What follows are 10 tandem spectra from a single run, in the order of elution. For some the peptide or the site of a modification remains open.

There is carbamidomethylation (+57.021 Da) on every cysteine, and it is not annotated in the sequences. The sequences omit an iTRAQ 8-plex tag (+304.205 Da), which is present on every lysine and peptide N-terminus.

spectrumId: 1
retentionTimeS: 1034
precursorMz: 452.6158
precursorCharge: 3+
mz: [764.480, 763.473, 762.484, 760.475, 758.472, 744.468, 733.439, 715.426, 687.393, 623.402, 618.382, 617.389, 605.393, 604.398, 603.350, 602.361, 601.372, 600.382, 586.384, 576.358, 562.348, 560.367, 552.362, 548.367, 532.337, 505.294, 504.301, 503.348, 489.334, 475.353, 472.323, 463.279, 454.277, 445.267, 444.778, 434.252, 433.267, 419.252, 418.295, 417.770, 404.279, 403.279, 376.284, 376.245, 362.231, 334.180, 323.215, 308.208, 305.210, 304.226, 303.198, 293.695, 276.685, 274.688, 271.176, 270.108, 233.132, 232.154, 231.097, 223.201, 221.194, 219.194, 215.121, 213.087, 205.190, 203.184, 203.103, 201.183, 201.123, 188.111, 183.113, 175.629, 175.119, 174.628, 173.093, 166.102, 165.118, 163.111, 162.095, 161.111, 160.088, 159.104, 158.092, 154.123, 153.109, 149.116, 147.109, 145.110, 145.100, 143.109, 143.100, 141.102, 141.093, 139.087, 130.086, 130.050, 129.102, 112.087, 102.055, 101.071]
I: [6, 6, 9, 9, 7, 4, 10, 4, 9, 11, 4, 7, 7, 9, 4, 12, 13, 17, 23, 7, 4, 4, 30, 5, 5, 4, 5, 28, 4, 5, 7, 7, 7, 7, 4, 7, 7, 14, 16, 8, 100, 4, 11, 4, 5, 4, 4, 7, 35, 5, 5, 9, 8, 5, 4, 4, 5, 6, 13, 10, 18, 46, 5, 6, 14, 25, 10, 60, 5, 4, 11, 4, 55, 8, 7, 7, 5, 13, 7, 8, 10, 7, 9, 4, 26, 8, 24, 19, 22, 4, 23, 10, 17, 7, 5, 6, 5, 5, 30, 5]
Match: VVTEATK
Assignment confidence: 40%
Neutral mass: 1354.826 Da
Peak annotations:
| m/z | ion |
|---|---|
| 404.279 | b1 |
| 305.210 | intact tag |
| 102.055 | Imm-E |
| 552.362 | y2 |
| 503.348 | b2 |
| 586.384 | b3-H2O |
| 376.284 | a1 |
| 623.402 | y3 |
| 733.439 | b4 |
| 604.398 | b3 |
| 276.685 | y2²⁺ |
| 605.393 | y3-H2O |
| 303.198 | y3-H2O²⁺ |
| 475.353 | a2 |
| 715.426 | b4-H2O |

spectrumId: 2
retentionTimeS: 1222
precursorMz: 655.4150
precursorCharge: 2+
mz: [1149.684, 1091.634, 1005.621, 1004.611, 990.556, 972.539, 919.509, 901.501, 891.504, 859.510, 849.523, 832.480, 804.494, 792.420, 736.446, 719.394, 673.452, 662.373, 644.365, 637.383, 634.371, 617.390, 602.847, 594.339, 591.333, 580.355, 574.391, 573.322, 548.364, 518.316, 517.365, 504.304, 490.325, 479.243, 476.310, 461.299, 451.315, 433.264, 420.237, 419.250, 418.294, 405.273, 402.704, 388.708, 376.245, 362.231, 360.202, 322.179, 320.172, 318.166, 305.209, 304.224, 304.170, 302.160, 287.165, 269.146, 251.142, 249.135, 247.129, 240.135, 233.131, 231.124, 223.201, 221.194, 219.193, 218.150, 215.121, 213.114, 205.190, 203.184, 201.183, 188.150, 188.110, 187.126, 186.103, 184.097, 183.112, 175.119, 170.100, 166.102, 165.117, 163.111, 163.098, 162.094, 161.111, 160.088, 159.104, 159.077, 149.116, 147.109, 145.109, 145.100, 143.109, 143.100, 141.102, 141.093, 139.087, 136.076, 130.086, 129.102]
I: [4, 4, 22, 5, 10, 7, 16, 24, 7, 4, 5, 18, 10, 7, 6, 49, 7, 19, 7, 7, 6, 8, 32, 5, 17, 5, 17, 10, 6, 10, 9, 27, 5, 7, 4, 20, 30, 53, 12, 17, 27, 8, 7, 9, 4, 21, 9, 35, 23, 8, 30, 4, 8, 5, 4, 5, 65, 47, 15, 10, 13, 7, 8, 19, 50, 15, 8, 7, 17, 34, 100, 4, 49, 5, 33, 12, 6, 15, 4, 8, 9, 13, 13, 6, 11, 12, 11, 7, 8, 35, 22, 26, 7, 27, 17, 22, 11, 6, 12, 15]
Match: GVLVGEK
Assignment confidence: 80%
Neutral mass: 1308.815 Da
Peak annotations:
| m/z | ion |
|---|---|
| 305.209 | intact tag |
| 451.315 | y1 |
| 362.231 | b1 |
| 461.299 | b2 |
| 574.391 | b3 |
| 637.383 | y3 |
| 673.452 | b4 |
| 736.446 | y4 |
| 580.355 | y2 |
| 849.523 | y5 |
| 859.510 | b6 |

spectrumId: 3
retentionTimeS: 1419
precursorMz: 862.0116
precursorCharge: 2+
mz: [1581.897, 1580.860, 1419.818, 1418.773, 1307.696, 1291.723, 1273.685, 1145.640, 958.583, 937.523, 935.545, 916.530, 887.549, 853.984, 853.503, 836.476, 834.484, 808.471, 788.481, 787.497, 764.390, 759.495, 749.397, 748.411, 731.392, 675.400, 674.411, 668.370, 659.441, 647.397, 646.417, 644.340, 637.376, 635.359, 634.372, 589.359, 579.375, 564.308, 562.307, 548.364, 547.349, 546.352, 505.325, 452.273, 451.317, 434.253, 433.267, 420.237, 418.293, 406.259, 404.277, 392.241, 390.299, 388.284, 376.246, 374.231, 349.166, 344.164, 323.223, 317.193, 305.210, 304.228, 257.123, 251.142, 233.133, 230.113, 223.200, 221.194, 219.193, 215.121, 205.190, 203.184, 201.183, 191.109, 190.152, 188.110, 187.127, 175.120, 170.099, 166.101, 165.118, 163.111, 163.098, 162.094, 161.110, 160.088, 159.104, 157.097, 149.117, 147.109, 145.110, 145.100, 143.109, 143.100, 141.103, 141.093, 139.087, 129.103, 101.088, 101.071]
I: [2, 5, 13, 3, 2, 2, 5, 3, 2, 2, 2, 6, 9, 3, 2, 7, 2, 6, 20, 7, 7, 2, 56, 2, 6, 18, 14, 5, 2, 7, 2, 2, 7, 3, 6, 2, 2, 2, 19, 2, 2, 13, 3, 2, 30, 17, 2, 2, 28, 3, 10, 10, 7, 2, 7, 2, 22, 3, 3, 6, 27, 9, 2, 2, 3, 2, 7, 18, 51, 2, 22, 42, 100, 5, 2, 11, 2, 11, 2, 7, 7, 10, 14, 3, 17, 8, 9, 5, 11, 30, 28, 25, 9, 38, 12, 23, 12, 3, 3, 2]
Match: EQILVAQGEK
Assignment confidence: 90%
Modified residues: only the fixed ones
Theoretical neutral mass: 1722.0137 Da
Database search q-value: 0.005
Species: Microcystis aeruginosa
Neutral mass: 1722.009 Da
Stretches of unproven order: G8-E9
Peak annotations:
| m/z | ion |
|---|---|
| 451.317 | y1 |
| 305.210 | intact tag |
| 788.481 | b4 |
| 562.307 | b2 |
| 675.400 | b3 |
| 434.253 | b1 |
| 887.549 | b5 |
| 637.376 | y3 |
| 836.476 | y5 |
| 647.397 | a3 |
| 406.259 | a1 |
| 101.071 | Imm-Q |
| 958.583 | b6 |
| 748.411 | y4-NH3 |
| 935.545 | y6 |
| 853.503 | parent-NH3²⁺ |

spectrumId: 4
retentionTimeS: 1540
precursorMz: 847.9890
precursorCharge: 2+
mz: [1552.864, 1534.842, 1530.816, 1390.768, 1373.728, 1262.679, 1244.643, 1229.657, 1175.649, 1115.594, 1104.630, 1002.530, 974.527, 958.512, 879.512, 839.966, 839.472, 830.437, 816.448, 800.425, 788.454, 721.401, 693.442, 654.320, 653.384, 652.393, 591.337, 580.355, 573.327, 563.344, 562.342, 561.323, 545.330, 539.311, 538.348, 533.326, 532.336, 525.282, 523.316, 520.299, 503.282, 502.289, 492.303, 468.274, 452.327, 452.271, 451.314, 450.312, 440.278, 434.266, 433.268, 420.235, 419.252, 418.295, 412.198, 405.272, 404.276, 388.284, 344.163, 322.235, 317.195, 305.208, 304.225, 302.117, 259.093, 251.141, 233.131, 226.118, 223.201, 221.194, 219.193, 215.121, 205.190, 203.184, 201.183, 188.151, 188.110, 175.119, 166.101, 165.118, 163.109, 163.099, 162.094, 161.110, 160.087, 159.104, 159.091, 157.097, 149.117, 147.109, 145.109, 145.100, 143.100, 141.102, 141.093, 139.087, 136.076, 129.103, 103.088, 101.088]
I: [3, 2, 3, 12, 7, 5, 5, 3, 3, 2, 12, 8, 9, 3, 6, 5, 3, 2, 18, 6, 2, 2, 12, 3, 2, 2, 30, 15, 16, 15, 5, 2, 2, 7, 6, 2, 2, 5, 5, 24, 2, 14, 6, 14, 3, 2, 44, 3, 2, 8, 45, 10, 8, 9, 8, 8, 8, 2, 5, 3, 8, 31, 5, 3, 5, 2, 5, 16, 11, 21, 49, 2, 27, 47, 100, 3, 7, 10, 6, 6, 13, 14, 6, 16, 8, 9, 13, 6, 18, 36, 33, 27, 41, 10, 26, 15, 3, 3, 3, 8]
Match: QSAPQWLEK
Assignment confidence: 95%
Modified residues: only the fixed ones
Theoretical neutral mass: 1693.9613 Da
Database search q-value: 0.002
Species: Microcystis aeruginosa
Neutral mass: 1693.963 Da
Stretches of unproven order: P4-Q5
Peak annotations:
| m/z | ion |
|---|---|
| 433.268 | b1 |
| 451.314 | y1 |
| 305.208 | intact tag |
| 591.337 | b3 |
| 520.299 | b2 |
| 816.448 | b5 |
| 573.327 | b3-H2O |
| 580.355 | y2 |
| 563.344 | a3 |
| 502.289 | b2-H2O |
| 159.091 | Imm-W |
| 1104.630 | y6 |
| 693.442 | y3 |
| 974.527 | a6 |
| 412.198 | internal-PQW |
| 1002.530 | b6 |
| 405.272 | a1 |
| 492.303 | a2 |
| 879.512 | y4 |
| 1262.679 | y8 |
| 562.342 | y2-H2O |
| 1244.643 | b8 |
| 839.966 | parent-NH3²⁺ M+1 |
| 525.282 | internal-PQWL |
| 1175.649 | y7 |
| 839.472 | parent-NH3²⁺ |
| 654.320 | internal-PQWLE |
| 1115.594 | b7 |
| 503.282 | b2-NH3 |
| 788.454 | a5 |

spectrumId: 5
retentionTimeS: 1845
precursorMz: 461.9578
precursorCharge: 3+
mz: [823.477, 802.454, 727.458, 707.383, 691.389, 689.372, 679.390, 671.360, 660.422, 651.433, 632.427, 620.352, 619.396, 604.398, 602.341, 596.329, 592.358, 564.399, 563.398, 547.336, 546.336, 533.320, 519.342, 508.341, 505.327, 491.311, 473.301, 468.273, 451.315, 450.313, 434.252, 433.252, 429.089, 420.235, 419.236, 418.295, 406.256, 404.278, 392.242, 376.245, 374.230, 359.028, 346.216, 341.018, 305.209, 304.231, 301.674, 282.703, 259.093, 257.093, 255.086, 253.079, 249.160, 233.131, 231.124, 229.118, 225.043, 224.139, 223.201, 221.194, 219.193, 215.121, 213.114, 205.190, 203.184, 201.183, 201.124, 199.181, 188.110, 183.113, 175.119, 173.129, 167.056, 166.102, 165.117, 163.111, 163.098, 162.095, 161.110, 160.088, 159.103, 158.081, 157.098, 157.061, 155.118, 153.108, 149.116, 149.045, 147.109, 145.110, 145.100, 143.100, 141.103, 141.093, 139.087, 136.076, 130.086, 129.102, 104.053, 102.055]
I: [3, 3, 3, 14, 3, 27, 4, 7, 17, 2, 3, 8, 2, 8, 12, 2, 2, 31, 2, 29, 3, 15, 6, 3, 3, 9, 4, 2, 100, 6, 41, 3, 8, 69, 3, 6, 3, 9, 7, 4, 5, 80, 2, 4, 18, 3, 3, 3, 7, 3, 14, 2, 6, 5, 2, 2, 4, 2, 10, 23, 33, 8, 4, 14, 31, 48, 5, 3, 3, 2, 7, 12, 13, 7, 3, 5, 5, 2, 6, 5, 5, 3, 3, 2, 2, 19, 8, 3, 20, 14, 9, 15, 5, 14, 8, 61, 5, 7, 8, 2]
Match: DISSLLK
Assignment confidence: 85%
Modified residues: only the fixed ones
Theoretical neutral mass: 1382.8594 Da
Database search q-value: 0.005
Species: Microcystis aeruginosa
Neutral mass: 1382.852 Da
Stretches of unproven order: none
Peak annotations:
| m/z | ion |
|---|---|
| 451.315 | y1 |
| 420.235 | b1 |
| 564.399 | y2 |
| 689.372 | b4-H2O |
| 305.209 | intact tag |
| 533.320 | b2 |
| 707.383 | b4 |
| 602.341 | b3-H2O |
| 620.352 | b3 |
| 392.242 | a1 |
| 679.390 | a4 |
| 505.327 | a2 |
| 802.454 | b5-H2O |
| 282.703 | y2²⁺ |
| 592.358 | a3 |

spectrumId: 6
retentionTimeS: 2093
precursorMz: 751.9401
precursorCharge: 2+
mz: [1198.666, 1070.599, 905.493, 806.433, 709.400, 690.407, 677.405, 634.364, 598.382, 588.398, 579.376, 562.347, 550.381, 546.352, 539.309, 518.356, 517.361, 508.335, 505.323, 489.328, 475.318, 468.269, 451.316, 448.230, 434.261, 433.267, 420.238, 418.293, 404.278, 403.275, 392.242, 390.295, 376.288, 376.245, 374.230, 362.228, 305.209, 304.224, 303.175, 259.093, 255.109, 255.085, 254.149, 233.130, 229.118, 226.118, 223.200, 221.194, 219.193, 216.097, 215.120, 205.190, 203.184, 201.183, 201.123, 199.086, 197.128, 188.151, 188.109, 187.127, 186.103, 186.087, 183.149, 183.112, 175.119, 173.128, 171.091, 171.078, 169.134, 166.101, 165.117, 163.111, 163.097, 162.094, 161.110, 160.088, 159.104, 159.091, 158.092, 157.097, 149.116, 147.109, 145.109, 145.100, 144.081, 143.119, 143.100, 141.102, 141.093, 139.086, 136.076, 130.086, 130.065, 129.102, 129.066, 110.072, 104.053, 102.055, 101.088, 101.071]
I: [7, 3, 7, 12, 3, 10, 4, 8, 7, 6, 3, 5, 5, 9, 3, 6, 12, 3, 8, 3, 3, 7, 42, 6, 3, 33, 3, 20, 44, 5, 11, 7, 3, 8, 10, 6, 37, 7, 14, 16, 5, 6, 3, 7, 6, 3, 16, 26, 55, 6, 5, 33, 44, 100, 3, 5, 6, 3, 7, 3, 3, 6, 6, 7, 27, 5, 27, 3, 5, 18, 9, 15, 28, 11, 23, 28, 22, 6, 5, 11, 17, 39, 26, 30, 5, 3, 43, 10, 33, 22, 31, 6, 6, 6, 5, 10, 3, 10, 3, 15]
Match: QLMEVFK
Assignment confidence: 80%
Neutral mass: 1501.866 Da
Peak annotations:
| m/z | ion |
|---|---|
| 451.316 | y1 |
| 305.209 | intact tag |
| 433.267 | b1 |
| 101.071 | Imm-Q |
| 806.433 | b4 |
| 102.055 | Imm-E |
| 546.352 | b2 |
| 598.382 | y2 |
| 905.493 | b5 |
| 518.356 | a2 |
| 104.053 | Imm-M |

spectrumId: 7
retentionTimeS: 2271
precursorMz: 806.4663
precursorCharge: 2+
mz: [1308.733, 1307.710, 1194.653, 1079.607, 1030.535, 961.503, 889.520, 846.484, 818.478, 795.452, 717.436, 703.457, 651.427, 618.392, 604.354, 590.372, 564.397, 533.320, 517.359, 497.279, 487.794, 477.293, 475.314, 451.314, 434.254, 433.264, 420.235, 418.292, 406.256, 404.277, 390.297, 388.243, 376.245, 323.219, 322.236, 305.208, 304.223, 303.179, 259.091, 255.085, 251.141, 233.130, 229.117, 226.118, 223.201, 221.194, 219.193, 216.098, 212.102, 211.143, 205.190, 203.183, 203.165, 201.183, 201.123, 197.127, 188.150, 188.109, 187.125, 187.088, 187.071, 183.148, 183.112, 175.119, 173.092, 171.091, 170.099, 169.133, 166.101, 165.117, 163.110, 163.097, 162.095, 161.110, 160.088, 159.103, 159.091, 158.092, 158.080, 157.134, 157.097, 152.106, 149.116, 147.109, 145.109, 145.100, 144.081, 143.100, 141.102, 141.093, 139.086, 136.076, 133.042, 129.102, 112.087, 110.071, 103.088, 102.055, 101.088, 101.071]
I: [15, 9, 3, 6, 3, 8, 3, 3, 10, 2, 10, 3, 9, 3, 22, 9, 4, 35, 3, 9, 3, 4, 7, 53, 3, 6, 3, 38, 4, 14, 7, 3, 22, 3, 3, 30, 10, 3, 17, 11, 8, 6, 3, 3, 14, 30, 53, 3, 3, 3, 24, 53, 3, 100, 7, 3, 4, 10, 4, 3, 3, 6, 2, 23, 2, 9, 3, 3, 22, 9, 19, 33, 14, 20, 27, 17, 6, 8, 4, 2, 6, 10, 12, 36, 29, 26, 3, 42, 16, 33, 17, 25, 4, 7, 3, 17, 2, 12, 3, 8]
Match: LDAIEDSLK
Assignment confidence: 90%
Modified residues: only the fixed ones
Theoretical neutral mass: 1610.9341 Da
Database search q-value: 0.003
Species: Microcystis aeruginosa
Neutral mass: 1610.918 Da
Stretches of unproven order: none
Peak annotations:
| m/z | ion |
|---|---|
| 451.314 | y1 |
| 418.292 | b1 |
| 533.320 | b2 |
| 305.208 | intact tag |
| 604.354 | b3 |
| 102.055 | Imm-E |
| 717.436 | b4 |
| 818.478 | a5 |
| 651.427 | y3 |
| 961.503 | b6 |
| 390.297 | a1 |
| 1079.607 | y7 |
| 564.397 | y2 |
| 1030.535 | b7-H2O |
| 846.484 | b5 |

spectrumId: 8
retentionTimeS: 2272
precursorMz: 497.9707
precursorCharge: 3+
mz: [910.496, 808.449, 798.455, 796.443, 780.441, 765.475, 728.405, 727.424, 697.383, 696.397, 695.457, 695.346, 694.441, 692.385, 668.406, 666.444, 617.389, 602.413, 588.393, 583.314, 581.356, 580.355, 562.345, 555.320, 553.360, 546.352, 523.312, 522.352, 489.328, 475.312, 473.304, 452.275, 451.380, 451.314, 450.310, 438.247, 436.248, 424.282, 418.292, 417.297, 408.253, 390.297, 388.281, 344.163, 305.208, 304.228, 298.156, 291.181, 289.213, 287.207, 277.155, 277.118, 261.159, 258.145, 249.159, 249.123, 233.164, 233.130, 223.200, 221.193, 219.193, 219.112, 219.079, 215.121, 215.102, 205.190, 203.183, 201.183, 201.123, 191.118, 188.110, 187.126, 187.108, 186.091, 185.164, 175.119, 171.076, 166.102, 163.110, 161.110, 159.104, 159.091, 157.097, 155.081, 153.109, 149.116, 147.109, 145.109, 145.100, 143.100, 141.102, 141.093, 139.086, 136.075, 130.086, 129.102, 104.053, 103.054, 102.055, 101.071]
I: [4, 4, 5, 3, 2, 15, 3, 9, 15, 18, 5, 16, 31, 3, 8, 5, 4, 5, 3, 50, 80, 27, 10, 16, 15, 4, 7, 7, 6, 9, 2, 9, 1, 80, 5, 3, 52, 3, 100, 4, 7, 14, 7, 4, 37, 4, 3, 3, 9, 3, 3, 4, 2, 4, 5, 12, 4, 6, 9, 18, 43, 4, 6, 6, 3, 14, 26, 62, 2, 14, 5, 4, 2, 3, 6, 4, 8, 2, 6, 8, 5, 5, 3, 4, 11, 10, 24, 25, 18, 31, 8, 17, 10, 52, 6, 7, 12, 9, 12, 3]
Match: IYLAFEK
Assignment confidence: 90%
Modified residues: only the fixed ones
Theoretical neutral mass: 1490.8958 Da
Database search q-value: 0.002
Species: Microcystis aeruginosa
Neutral mass: 1490.890 Da
Stretches of unproven order: none
Peak annotations:
| m/z | ion |
|---|---|
| 418.292 | b1 |
| 581.356 | b2 |
| 451.314 | y1 |
| 136.075 | Imm-Y |
| 305.208 | intact tag |
| 694.441 | b3 |
| 580.355 | y2 |
| 765.475 | b4 |
| 553.360 | a2 |
| 390.297 | a1 |
| 102.055 | Imm-E |
| 562.345 | y2-H2O |
| 727.424 | y3 |
| 666.444 | a3 |
| 798.455 | y4 |
| 780.441 | y4-H2O |

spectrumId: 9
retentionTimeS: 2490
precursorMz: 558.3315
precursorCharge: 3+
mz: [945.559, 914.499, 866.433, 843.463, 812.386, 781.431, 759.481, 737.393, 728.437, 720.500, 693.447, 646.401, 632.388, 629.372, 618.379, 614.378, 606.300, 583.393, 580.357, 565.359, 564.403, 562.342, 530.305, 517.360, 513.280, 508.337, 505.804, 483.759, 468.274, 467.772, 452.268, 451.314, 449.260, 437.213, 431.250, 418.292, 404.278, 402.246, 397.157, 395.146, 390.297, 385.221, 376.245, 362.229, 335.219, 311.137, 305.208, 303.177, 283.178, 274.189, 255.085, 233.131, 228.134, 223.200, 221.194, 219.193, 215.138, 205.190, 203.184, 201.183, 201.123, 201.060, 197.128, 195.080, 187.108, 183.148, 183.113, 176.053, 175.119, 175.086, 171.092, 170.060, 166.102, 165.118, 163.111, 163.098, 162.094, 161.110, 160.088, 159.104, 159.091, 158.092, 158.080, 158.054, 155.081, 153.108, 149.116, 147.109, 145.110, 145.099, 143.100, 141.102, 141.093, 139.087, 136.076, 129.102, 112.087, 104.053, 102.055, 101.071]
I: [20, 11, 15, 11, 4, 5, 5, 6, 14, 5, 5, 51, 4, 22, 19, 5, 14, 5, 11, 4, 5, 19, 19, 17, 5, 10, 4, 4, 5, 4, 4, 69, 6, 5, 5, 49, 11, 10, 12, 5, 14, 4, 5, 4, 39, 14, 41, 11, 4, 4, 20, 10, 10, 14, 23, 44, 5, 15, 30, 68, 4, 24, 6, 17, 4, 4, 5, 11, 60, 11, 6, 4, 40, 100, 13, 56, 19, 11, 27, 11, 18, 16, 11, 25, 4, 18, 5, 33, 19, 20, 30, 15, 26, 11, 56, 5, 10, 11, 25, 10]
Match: IVEIADVVQVGAR
Assignment confidence: 99%
Modified residues: only the fixed ones
Theoretical neutral mass: 1671.9826 Da
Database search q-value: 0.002
Species: Microcystis aeruginosa
Neutral mass: 1671.973 Da
Stretches of unproven order: G11-A12
Peak annotations:
| m/z | ion |
|---|---|
| 175.119 | y1 |
| 646.401 | b3 |
| 418.292 | b1 |
| 305.208 | intact tag |
| 102.055 | Imm-E |
| 629.372 | y6 |
| 945.559 | b6 |
| 530.305 | y5 |
| 517.360 | b2 |
| 158.092 | y1-NH3 |
| 728.437 | y7 |
| 390.297 | a1 |
| 303.177 | y3 |
| 914.499 | y9 |
| 843.463 | y8 |
| 101.071 | Imm-Q |
| 228.134 | internal-VGA |
| 402.246 | y4 |
| 112.087 | Imm-R-NH3 |
| 759.481 | b4 |
| 513.280 | y5-NH3 |
| 385.221 | y4-NH3 |

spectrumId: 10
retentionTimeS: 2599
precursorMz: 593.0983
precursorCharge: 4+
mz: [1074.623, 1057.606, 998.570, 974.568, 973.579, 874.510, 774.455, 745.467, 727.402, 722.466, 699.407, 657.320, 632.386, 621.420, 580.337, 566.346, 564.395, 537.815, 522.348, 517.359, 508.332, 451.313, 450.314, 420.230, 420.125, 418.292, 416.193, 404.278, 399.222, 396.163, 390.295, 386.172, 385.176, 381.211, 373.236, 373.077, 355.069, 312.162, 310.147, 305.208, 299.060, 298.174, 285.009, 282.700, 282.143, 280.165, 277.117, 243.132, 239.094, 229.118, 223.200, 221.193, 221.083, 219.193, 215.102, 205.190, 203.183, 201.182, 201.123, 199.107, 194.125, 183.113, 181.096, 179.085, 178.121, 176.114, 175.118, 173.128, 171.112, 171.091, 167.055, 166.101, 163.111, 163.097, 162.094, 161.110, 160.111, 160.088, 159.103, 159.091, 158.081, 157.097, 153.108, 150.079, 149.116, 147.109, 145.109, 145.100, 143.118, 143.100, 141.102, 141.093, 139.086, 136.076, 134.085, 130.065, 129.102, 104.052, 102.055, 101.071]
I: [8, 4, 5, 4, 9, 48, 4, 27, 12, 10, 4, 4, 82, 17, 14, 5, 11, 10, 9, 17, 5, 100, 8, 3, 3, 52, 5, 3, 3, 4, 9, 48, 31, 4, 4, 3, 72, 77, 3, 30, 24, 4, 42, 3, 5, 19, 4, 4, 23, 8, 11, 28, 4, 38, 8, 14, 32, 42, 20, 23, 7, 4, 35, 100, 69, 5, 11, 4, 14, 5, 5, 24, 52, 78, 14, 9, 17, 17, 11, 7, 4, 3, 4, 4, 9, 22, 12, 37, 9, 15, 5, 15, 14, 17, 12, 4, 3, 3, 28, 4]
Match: LVDLEVTPTVFETGIK
Assignment confidence: 99%
Modified residues: only the fixed ones
Theoretical neutral mass: 2368.3715 Da
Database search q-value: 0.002
Species: Microcystis aeruginosa
Neutral mass: 2368.364 Da
Stretches of unproven order: P8-V10, F11-E12
Peak annotations:
| m/z | ion |
|---|---|
| 451.313 | y1 |
| 632.386 | b3 |
| 418.292 | b1 |
| 874.510 | b5 |
| 305.208 | intact tag |
| 102.055 | Imm-E |
| 745.467 | b4 |
| 621.420 | y3 |
| 517.359 | b2 |
| 564.395 | y2 |
| 722.466 | y4 |
| 390.295 | a1 |
| 973.579 | b6 |
| 1074.623 | b7 |
| 998.570 | y6 |
| 298.174 | internal-VTP |
| 399.222 | internal-VTPT |
| 282.700 | y2²⁺ |

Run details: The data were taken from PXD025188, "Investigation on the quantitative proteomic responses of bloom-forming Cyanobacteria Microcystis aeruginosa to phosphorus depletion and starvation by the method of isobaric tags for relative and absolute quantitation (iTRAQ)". Material from Microcystis aeruginosa was analysed. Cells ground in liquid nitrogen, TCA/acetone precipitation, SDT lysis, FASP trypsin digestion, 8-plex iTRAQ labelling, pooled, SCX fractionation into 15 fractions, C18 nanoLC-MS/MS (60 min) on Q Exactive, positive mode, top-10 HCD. Experimental condition: strain: FACHB-905; material: cells; medium: BG-11 with varied phosphorus; time: 7 days; mixed conditions: phosphorus 5.4 mg/L (2 replicates), 0.054 mg/L (3 replicates), 0 mg/L (3 replicates); fraction: SCX fraction 7. Enzymatic digestion was performed using trypsin. Recorded with HCD fragmentation (instrument: Q Exactive HF).